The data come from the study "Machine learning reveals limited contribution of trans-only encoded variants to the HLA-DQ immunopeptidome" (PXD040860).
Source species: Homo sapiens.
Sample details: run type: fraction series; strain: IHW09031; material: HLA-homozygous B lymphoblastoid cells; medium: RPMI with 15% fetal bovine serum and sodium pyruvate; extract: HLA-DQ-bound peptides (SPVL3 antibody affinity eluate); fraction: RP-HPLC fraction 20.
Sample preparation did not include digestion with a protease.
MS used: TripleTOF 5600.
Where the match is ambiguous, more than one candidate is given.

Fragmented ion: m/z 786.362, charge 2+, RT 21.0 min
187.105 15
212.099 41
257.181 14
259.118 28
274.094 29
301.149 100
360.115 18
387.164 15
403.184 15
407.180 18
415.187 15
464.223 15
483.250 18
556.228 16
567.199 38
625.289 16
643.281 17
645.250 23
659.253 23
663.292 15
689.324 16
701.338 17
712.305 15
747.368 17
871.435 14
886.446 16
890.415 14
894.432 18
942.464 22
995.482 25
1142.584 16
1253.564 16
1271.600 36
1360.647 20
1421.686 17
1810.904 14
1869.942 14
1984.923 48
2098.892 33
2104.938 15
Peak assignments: {"301.15": "y3 +PNA", "701.34": "y7", "643.28": "b6", "871.44": "b8 +EV", "942.46": "b9 +A", "1142.58": "b11 +AE", "1271.60": "b12 +E", "625.29": "b6-H2O", "995.48": "b10-H2O", "1253.56": "b12-H2O", "360.12": "internal DED", "415.19": "internal GIDE"}
Suggested sequence: LGIDEDEVAAEEPNA
Confidence: fairly high, 90%
Other candidates: -
Molecular formula: C65H102N16O29
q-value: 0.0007
From protein: Heat shock protein HSP 90-beta (HSP90AB1, P08238)
Protein's organism: Homo sapiens